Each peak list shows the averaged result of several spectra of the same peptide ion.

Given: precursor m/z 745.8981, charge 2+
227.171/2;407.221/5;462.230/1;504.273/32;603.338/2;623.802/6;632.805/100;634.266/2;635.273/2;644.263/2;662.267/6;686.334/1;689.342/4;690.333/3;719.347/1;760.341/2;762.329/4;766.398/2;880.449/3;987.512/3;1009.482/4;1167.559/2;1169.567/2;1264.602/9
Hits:
* LLPGTENYVPPYK 99%
Modifications: none
Formula: C71H107N15O20
Matched intensity: 90%
Cleavages seen: 9 of 12
Stretches of unproven order: G4-T5, P11-K13
Annotation:
ion	m/z
y11++	632.805
y4	504.273
y11	1264.602
int(PGTENY)	662.267
y11-H2O++	623.802
y3	407.221
y8	1009.482
y12++	689.342
b9	987.512
y7	880.449
y5	603.338
b2	227.171
y6	766.398
y10	1167.559

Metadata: Source organism: Zea mays. MS2 fragmentation method: CID.